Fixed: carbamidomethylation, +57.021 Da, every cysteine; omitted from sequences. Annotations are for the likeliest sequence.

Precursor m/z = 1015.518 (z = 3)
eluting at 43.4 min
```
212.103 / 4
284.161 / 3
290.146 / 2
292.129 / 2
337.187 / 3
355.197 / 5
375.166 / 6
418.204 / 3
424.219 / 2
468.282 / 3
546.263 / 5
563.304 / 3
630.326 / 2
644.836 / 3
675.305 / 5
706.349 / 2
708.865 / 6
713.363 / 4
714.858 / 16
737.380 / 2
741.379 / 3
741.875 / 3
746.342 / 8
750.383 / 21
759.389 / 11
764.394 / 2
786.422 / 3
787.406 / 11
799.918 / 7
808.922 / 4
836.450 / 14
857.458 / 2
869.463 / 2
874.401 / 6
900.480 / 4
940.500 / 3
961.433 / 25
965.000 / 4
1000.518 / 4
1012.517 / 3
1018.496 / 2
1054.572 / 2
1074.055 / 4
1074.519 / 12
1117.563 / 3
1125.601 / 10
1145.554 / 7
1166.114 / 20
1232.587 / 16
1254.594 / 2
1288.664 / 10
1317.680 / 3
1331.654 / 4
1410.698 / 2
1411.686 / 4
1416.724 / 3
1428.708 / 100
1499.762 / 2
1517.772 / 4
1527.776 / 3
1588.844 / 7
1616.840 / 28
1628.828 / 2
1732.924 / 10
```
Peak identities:
290.146 y2
418.204 y3
546.263 y4
675.305 y5
746.342 y6
874.401 y7
961.433 y8
1074.519 y9
1145.554 y10
1232.587 y11
1331.654 y12
1428.708 y13
714.858 y13(2+)
1527.776 y14
764.394 y14(2+)
1628.828 y15
787.406 b9
1012.517 b11
1125.601 b12
563.304 b12(2+)
1288.664 b13
644.836 b13(2+)
1416.724 b14
708.865 b14(2+)
1517.772 b15
759.389 b15(2+)
1616.840 b16
808.922 b16(2+)
1410.698 y13-18
1411.686 y13-17
706.349 y13-17(2+)
1499.762 b15-18
750.383 b15-18(2+)
799.918 b16-18(2+)
1588.844 a16
284.161 PVS internal
292.129 YQ internal
355.197 PVSA internal
468.282 PVSAI internal
630.326 PQLYQ internal
Best match: ASGGSSLARPQLYQTVPVSAISQAEQQDR [0.99]
Modifications: none; Molecular formula: C128H210N40O46; Cleavages seen: 18 of 28; Organism: Synechocystis sp.; Observed mass: 3043.532 Da

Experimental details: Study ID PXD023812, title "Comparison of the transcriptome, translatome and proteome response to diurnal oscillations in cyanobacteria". This one is from Synechocystis sp. PCC 6803 substr. GT-I. Sample conditions: strain: PCC 6803 substrain GT-I; material: cells; medium: BG-11; setting: turbidostat photobioreactor, artificial day-night light regime, 7% CO2. Enzyme: trypsin. Fragmentation by HCD; spectra measured on Q Exactive HF.